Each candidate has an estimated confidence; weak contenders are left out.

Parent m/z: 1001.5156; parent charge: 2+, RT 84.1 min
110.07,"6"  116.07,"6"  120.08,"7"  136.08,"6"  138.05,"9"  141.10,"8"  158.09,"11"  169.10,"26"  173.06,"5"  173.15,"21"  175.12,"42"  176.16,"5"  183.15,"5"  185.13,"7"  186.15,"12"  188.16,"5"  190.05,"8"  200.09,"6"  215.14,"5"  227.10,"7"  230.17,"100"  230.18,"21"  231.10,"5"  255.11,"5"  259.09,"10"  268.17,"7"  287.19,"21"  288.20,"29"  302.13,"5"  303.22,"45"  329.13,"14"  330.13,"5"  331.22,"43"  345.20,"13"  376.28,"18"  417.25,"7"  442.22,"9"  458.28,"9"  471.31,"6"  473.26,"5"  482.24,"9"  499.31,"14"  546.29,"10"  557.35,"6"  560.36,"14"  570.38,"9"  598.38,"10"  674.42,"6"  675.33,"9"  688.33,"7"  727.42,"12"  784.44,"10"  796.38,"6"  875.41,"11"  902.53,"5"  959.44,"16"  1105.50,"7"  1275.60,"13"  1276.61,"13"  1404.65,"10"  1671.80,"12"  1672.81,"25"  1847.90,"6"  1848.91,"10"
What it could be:
* [+229.1629]-TPAVEGLTEAEEEELR: 0.99
Chemical formula: C82[13C]4H141N20[15N]O33
Calculated mass: 2001.0105 Da
Matched intensity: 53%
Bond coverage: 12 of 15
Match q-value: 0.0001
Protein match: Tumor protein D54 (TPD52L2, O43399)
Observed mass: 2001.017 Da
Fragment ions: 230.17 [cleaved tag]; 303.22 [a1+]; 331.22 [b1+]; 175.12 [y1+]; 288.20 [y2+]; 499.31 [b3+]; 1276.61 [y11+ isotope]; 1275.60 [y11+]; 727.42 [b5+]; 1671.80 [y15+]; 158.09 [y1-NH3+]; 875.41 [y7+]; 598.38 [b4+]; 784.44 [b6+]; 1404.65 [y12+]; 546.29 [y4+]; 675.33 [y5+]; 570.38 [a4+]; 417.25 [y3+]; 268.17 [internal PAV]; 1105.50 [y9+]; 471.31 [a3+]; 330.13 [internal EAE]; 302.13 [internal TEA]

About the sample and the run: Species of origin: Homo sapiens. Digestion of the proteins employed trypsin. The mass spectrometer used was Q Exactive HF, with HCD as the fragmentation method.